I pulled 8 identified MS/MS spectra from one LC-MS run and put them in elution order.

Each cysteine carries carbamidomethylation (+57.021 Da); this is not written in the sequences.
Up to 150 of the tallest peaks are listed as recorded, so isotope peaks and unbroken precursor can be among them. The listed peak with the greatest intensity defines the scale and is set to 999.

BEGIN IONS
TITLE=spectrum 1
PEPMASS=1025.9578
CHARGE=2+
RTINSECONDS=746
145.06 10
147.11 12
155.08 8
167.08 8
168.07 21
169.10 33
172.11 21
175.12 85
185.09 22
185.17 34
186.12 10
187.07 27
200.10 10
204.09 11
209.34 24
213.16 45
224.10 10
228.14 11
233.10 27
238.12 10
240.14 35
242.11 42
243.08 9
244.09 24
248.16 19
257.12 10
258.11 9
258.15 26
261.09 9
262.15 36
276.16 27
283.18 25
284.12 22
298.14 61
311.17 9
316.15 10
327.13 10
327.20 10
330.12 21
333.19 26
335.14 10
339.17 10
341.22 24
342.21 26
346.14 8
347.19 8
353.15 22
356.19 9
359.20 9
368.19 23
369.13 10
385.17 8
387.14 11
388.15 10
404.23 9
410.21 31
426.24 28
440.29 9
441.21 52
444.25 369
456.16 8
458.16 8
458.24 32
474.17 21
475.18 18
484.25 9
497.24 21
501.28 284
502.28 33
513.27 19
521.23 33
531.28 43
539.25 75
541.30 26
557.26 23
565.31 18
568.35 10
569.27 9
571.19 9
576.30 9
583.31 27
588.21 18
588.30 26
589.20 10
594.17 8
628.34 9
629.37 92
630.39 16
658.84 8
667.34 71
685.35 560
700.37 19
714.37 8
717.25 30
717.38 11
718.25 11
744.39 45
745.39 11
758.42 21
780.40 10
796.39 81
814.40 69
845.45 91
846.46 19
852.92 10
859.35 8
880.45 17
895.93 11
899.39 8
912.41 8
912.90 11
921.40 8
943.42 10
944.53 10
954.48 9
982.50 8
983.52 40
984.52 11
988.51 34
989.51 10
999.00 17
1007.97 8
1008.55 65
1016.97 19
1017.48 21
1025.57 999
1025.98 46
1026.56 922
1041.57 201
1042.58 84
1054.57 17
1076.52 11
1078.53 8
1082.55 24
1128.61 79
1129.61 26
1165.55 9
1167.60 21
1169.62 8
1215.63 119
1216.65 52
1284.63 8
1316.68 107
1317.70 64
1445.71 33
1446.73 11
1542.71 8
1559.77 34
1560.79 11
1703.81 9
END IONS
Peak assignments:
444.25,internal VSEK
501.28,y5
1041.57,y10
1215.63,y12
1316.68,y13
629.37,y6
845.45,y8
175.12,y1
1042.58,y10 13C
1128.61,y11
1317.70,y13 13C
262.15,y2
240.14,internal PAA
1559.77,y15
502.28,y5 13C
1445.71,y14
717.25,b7-H2O
426.24,internal EKPA
233.10,a2
541.30,internal PVSEK
1129.61,y11 13C
333.19,y3
330.12,b3-H2O
758.42,y7
474.17,b5-H2O
846.46,y8 13C
1016.97,p-H2O 2+
588.21,b6-H2O
895.93,y18 2+
718.25,b7-H2O 13C
1446.73,y14 13C
388.15,internal GSNE
589.20,b6-NH3
261.09,b2
243.08,b2-H2O
1703.81,y17
484.25,y5-NH3
404.23,y4
658.84,y13 2+
346.14,internal SGSN
714.37,y14-H2O 2+
Assignment: EMSGSNETSSPVSEKPAASR
P(correct): 90%
Next best: none found
Molecular formula: C81H135N25O35S
Share of listed intensity explained: 32%
Backbone bonds with an ion: 16 of 19
Source protein: SRC kinase signaling inhibitor 1 (SRCIN1, A0ABI7YIY5)
Organism: Felis catus

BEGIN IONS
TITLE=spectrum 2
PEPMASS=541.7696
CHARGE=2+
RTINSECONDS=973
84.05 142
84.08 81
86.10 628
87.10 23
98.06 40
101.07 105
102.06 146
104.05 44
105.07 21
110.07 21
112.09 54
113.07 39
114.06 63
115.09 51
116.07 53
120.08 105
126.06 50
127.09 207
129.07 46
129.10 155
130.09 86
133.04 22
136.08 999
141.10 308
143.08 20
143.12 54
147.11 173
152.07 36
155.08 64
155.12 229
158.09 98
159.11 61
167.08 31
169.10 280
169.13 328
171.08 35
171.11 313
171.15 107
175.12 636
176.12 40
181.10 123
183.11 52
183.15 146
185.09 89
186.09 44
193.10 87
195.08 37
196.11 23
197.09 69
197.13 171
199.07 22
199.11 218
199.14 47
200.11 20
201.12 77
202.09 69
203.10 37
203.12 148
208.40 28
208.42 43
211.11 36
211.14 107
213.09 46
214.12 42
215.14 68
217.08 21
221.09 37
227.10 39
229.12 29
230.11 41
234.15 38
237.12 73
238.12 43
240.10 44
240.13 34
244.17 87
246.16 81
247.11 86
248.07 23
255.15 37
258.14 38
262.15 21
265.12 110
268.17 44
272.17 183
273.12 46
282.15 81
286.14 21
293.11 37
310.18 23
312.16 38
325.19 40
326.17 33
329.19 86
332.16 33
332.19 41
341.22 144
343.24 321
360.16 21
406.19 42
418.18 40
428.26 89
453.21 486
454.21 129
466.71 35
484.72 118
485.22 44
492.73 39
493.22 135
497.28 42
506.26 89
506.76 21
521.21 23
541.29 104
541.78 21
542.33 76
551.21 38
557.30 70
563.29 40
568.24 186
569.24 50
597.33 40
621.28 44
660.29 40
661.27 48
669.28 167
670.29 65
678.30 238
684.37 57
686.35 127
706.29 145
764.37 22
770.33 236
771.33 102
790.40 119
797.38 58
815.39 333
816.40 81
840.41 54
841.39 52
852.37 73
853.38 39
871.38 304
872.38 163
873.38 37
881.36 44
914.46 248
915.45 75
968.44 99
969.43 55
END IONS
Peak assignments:
175.12,y1
815.39,y7
141.10,a2
169.10,b2
914.46,y8
272.17,y2
102.06,E immonium
84.05,E-H2O immonium
686.35,y6
158.09,y1-NH3
506.26,y9 2+
428.26,y4
329.19,y3
816.40,y7 13C
915.45,y8 13C
557.30,y5
797.38,y7-H2O
112.09,R-NH3 immonium
268.17,b3
176.12,y1 13C
312.16,y3-NH3
255.15,y2-NH3
506.76,y9 2+ 13C
541.78,p 2+
286.14,internal EVG
Assignment: APVEEEVGPR
P(correct): 90%
Next best: none found
Molecular formula: C46H75N13O17
Share of listed intensity explained: 22%
Backbone bonds with an ion: 9 of 9
Source protein: Calmodulin regulated spectrin associated protein family member 3 (CAMSAP3, A0ABI8ACZ9)
Organism: Felis catus

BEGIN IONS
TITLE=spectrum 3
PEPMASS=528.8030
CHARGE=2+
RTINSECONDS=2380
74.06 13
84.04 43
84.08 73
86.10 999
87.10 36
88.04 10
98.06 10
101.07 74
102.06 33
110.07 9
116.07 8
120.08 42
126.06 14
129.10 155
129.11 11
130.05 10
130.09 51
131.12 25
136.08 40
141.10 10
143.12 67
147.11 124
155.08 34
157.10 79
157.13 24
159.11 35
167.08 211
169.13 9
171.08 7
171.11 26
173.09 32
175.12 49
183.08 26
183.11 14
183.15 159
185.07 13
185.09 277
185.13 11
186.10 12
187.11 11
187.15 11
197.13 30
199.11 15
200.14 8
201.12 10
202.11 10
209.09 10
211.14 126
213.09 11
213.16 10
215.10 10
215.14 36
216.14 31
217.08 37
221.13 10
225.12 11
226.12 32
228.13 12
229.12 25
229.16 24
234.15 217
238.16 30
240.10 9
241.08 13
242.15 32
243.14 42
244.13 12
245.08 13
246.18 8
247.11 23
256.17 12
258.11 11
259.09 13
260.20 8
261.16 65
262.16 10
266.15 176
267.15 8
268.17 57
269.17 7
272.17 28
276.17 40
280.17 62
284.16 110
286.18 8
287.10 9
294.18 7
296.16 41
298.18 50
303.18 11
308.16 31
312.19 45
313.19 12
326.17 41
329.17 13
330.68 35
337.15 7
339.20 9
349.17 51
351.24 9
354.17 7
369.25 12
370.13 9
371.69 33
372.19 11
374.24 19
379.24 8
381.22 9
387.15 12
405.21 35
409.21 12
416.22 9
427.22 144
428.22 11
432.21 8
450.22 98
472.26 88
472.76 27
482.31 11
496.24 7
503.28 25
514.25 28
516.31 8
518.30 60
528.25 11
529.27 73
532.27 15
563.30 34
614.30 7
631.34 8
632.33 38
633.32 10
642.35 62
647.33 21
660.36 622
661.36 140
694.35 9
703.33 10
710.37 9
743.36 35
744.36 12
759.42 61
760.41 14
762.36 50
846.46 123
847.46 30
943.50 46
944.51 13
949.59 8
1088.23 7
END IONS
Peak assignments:
86.10,L/I immonium
660.36,y6
185.09,internal PS
234.15,y2
167.08,internal PS-H2O
266.15,internal PSV-H2O
183.15,a2
129.10,y1-H2O
427.22,internal PLTD
661.36,y6 13C
211.14,b2
147.11,y1
846.46,y8
284.16,internal PSV
450.22,y4
472.26,y9 2+
157.10,internal PS-CO
84.08,K-NH3 immonium
642.35,y6-H2O
280.17,b3-H2O
759.42,y7
349.17,y3
130.09,y1-NH3
298.18,b3
312.19,internal PLT
217.08,internal TD
215.14,internal LT
87.10,L/I immonium 13C
159.11,internal SV-CO
330.68,y6 2+
563.30,y5
216.14,y2-H2O
197.13,internal VP
847.46,y8 13C
514.25,internal PLTDS
472.76,y9 2+ 13C
74.06,T immonium
186.10,internal PS 13C
428.22,internal PLTD 13C
187.11,internal SV
187.15,internal LT-CO
88.04,D immonium
381.22,internal PSVP
169.13,internal VP-CO
379.24,b4-H2O
432.21,y4-H2O
267.15,internal PSV-H2O 13C
294.18,internal PLT-H2O
Assignment: IPSVPLTDSK
P(correct): 99%
Next best: none found
Molecular formula: C47H81N11O16
Share of listed intensity explained: 69%
Backbone bonds with an ion: 9 of 9
Source protein: Rho GTPase activating protein 32 (ARHGAP32, A0ABI7YGV3)
Organism: Felis catus

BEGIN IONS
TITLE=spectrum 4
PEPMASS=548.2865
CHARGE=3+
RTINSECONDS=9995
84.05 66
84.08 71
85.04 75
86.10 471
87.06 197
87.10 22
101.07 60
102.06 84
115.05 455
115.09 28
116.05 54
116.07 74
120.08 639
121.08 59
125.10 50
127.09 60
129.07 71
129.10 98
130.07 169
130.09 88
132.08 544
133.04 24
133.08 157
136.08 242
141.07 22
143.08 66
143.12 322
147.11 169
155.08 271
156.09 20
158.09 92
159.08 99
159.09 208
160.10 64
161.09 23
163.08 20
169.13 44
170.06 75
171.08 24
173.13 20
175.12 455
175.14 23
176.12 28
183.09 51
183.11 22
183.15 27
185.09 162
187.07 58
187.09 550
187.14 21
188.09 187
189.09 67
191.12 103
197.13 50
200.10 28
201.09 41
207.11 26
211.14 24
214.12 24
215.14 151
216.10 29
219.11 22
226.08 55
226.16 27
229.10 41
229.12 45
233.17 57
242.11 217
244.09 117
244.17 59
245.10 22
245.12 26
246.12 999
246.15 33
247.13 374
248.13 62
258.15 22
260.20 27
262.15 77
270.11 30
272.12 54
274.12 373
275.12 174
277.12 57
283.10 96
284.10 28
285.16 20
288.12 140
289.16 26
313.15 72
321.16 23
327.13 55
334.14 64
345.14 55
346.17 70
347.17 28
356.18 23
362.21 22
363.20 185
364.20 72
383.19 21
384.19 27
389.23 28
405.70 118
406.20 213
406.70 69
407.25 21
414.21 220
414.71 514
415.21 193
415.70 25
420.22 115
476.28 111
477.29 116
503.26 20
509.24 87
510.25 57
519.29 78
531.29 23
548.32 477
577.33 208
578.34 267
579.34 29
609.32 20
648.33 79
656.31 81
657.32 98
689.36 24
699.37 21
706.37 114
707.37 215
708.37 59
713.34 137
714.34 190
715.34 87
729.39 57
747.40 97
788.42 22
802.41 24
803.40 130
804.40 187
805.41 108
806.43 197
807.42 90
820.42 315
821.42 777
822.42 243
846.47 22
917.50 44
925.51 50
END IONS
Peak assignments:
175.12,y1
242.11,b3
363.20,y3
185.09,b2
420.22,y4
747.40,y7
158.09,y1-NH3
102.06,E immonium
648.33,y6
519.29,y5
313.15,b4
364.20,y3 13C
346.17,y3-NH3
84.05,E-H2O immonium
729.39,y7-H2O
917.50,y9
176.12,y1 13C
347.17,y3-NH3 13C
384.19,b5
214.12,a3
846.47,y8
285.16,a4
Assignment: (+42.01)-AAGAAEAAAAVVEVGSTR
P(correct): 90%
Next best: none found
Molecular formula: C68H115N21O26
Share of listed intensity explained: 12%
Backbone bonds with an ion: 12 of 17
Source protein: Thioredoxin domain-containing protein (GLRX3, A0ABI7X5S0)
Organism: Felis catus

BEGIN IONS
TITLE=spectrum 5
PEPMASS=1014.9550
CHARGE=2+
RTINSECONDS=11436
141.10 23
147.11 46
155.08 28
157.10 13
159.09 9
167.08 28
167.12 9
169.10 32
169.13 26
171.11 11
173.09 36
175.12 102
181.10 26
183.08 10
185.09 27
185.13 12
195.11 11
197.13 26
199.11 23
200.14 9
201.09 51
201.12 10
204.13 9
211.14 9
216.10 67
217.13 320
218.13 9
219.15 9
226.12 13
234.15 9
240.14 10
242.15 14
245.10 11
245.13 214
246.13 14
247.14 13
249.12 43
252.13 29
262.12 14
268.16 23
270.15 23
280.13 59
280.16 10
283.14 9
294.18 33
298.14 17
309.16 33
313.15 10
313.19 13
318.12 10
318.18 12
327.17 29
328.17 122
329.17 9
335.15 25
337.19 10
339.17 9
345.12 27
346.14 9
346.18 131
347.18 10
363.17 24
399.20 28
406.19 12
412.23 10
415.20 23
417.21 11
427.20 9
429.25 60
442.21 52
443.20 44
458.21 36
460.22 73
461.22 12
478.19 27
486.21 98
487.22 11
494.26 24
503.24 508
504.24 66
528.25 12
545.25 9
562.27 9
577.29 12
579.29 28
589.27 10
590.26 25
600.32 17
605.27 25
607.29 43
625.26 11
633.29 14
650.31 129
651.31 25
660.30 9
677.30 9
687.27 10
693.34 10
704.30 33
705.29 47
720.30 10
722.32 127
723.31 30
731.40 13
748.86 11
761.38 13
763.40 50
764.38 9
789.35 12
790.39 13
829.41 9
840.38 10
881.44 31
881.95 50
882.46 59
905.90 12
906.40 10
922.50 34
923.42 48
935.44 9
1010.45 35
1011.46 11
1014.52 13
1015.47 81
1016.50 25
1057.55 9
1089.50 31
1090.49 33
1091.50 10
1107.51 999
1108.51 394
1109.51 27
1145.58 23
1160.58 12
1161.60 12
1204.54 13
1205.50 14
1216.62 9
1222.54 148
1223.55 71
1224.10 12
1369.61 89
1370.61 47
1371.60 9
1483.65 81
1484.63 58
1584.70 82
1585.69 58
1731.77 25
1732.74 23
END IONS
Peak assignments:
1107.51,y9
503.24,y4
1108.51,y9 13C
217.13,internal PF-CO
245.13,internal PF
1222.54,y10
346.18,internal PFT
650.31,y5
722.32,internal PFTNFD
328.17,internal PFT-H2O
175.12,y1
486.21,y4-NH3
1369.61,y11
1584.70,y13
1483.65,y12
460.22,internal PFTN
1223.55,y10 13C
216.10,internal TN
504.24,y4 13C
429.25,internal LFPA
280.13,b3-H2O
1585.69,y13 13C
201.09,b2
763.40,y6
923.42,y7
1370.61,y11 13C
249.12,internal FT
607.29,internal PFTNF
173.09,a2
458.21,internal PSCL
1010.45,y8
1090.49,y9-NH3
169.10,internal AP
1089.50,y9-H2O
167.08,internal PS-H2O
185.09,internal PS
1109.51,y9 13C2
345.12,internal PSC
478.19,internal TNFD
605.27,internal PSCLF
1731.77,y14
335.15,y2
651.31,y5 13C
363.17,internal FTN
270.15,a3
141.10,internal AP-CO
298.14,b3
262.12,internal NF
246.13,internal PF 13C
633.29,y5-NH3
1205.50,y10-NH3
157.10,internal PS-CO
406.19,y3
528.25,b5-H2O
461.22,internal PFTN 13C
905.90,y15-H2O 2+
789.35,b7-H2O
1011.46,y8 13C
417.21,internal APFT
347.18,internal PFT 13C
1091.50,y9-NH3 13C
183.08,b2-H2O
906.40,y15-H2O 2+ 13C
218.13,internal PF-CO 13C
427.20,b4-H2O
545.25,y9-H2O 2+
329.17,internal PFT-H2O 13C
660.30,b6
Assignment: EAPFTNFDPSCLFPACR
P(correct): 99%
Next best: none found
Molecular formula: C90H129N23O27S2
Share of listed intensity explained: 76%
Backbone bonds with an ion: 15 of 16
Source protein: Carbonic anhydrase (CA3, A0ABI7XYG0)
Organism: Felis catus

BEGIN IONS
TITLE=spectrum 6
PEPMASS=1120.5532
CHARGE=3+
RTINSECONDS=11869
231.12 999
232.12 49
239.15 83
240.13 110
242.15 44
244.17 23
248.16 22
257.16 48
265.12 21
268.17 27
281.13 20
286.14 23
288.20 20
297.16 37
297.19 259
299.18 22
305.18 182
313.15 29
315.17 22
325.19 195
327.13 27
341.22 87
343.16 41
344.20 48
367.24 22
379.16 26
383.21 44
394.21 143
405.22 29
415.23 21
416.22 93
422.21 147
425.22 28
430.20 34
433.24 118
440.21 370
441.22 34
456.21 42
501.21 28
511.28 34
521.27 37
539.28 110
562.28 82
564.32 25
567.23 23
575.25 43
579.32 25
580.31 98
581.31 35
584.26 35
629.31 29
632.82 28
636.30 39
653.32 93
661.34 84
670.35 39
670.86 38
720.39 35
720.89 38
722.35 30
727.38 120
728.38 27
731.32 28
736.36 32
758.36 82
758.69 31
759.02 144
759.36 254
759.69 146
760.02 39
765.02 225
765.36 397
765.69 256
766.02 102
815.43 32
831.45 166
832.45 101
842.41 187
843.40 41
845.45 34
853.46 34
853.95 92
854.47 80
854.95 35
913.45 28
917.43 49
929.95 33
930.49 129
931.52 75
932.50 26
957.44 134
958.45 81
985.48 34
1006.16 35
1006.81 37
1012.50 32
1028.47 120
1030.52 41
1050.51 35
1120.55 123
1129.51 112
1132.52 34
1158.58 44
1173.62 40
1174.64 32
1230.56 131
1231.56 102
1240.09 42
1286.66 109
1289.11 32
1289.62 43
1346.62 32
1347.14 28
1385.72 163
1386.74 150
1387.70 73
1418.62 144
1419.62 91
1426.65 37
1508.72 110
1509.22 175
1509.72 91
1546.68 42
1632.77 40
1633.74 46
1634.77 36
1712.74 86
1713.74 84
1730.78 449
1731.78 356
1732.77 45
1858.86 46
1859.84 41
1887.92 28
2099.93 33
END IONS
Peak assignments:
231.12,b2
1730.78,y16
440.21,internal PGGID
1731.78,y16 13C
325.19,internal IPGG
842.41,y7
305.18,y3
1509.22,y28 2+ 13C
1418.62,y13
957.44,y8
1230.56,y11
1120.55,p 3+
1028.47,y9
727.38,y6
433.24,y4
1129.51,y10
539.28,internal PGGIDV
1508.72,y28 2+
1231.56,y11 13C
580.31,y5
416.22,y4-NH3
1509.72,y28 2+ 13C2
1419.62,y13 13C
1712.74,y16-H2O
1713.74,y16-H2O 13C
958.45,y8 13C
232.12,b2 13C
344.20,b3
1633.74,y15
1858.86,y17
1289.62,y23 2+ 13C
1546.68,y14
343.16,internal GGID
581.31,y5 13C
1050.51,y19 2+
441.22,internal PGGID 13C
929.95,y17 2+
1289.11,y23 2+
1346.62,y24 2+
815.43,b15 2+
313.15,internal PSQ
501.21,internal PSQGM
728.38,y6 13C
268.17,internal IPG
379.16,internal NTY
286.14,internal GID
248.16,y2
415.23,y4-H2O
Assignment: MVIPGGIDVNTYLQKPSQGMTTADDFFQGTK
P(correct): 99%
Next best: none found
Molecular formula: C148H231N37O48S2
Share of listed intensity explained: 49%
Backbone bonds with an ion: 20 of 30
Source protein: Amidohydrolase-related domain-containing protein (CRMP1, A0ABI7Y6J8)
Organism: Felis catus

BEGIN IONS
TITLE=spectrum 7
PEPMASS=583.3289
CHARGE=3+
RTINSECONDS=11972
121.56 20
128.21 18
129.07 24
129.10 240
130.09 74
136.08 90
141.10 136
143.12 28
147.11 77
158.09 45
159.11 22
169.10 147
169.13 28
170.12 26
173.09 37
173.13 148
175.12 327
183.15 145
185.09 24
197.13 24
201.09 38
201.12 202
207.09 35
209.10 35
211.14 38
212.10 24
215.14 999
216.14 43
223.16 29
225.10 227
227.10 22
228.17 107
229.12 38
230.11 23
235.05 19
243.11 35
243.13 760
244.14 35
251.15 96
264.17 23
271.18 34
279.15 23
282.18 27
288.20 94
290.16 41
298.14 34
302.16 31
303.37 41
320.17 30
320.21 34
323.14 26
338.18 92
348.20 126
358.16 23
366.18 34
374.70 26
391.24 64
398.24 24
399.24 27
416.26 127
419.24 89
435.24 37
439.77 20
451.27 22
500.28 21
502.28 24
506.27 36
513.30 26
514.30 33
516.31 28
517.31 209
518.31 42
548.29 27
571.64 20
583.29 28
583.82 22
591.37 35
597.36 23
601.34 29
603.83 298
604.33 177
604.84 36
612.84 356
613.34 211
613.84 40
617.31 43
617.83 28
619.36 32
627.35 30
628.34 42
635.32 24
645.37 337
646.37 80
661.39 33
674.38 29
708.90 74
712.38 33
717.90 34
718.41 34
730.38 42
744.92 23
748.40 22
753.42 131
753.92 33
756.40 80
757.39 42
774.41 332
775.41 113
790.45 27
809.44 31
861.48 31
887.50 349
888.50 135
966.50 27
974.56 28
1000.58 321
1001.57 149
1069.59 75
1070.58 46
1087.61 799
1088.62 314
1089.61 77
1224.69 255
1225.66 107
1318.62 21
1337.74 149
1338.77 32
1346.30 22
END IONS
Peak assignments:
215.14,a2
1087.61,y9
243.13,b2
612.84,y10 2+
887.50,y7
645.37,y5
774.41,y6
175.12,y1
1000.58,y8
1088.62,y9 13C
603.83,y10-H2O 2+
1224.69,y10
225.10,internal HS
613.34,y10 2+ 13C
517.31,y4
201.12,internal SL
604.33,y10-H2O 2+ 13C
1001.57,y8 13C
1337.74,y11
173.13,internal SL-CO
169.10,internal AP
183.15,internal PL-CO
141.10,internal AP-CO
888.50,y7 13C
753.42,y13 2+
416.26,y3
348.20,internal PLH
775.41,y6 13C
251.15,internal LH
288.20,y2
338.18,internal LHS
419.24,internal APLH
646.37,y5 13C
756.40,y6-H2O
1069.59,y9-H2O
708.90,y12-H2O 2+
1070.58,y9-NH3
158.09,y1-NH3
216.14,a2 13C
757.39,y6-NH3
518.31,y4 13C
628.34,y5-NH3
730.38,b7-H2O
613.84,y10 2+ 13C2
201.09,internal EA
211.14,internal PL
435.24,y7-H2O 2+
173.09,internal EA-CO
604.84,y10-H2O 2+ 13C2
207.09,internal HS-H2O
244.14,b2 13C
298.14,internal EAP
717.90,y12 2+
271.18,y2-NH3
718.41,y12 2+ 13C
753.92,y13 2+ 13C
861.48,b8
809.44,y14-NH3 2+
627.35,y5-H2O
320.17,internal LHS-H2O
223.16,internal LH-CO
974.56,b9
399.24,y3-NH3
282.18,internal APL
374.70,b7 2+
744.92,y13-NH3 2+
230.11,internal QT
451.27,internal LHSL
748.40,b7
500.28,y4-NH3
Assignment: IEAPLHSLLEQTQLR
P(correct): 99%
Next best: none found
Molecular formula: C77H130N22O24
Share of listed intensity explained: 81%
Backbone bonds with an ion: 13 of 14
Source protein: Heat shock protein 105 kDa (HSPA4L, A0ABI7YCK3)
Organism: Felis catus

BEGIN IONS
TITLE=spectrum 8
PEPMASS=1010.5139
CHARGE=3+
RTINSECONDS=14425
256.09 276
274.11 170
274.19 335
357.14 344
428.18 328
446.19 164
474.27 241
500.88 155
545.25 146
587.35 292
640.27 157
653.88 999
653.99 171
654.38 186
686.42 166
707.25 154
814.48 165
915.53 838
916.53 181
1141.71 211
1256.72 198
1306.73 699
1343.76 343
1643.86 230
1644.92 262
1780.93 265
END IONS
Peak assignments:
915.53,y8
357.14,b4-H2O
1343.76,y12
274.19,y2
428.18,b5-H2O
587.35,y5
256.09,b3-H2O
1780.93,y16
474.27,y4
1141.71,y10
1256.72,y11
916.53,y8 13C
274.11,b3
686.42,y6
814.48,y7
446.19,b5
Assignment: DSATAQAWFSAIHSNVSDLLTQVIAEVR
P(correct): 90%
Next best: none found
Molecular formula: C133H209N37O44
Share of listed intensity explained: 59%
Backbone bonds with an ion: 12 of 27
Source protein: Syntrophin beta 1 (SNTB1, A0ABI7Y0W7)
Organism: Felis catus

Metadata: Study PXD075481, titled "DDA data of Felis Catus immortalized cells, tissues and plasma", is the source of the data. The sample was prepared from Felis catus. Experimental condition: material: brain tissue; health: healthy. Protein digestion was performed with trypsin. Mass spectrometer Q Exactive HF, fragmentation HCD.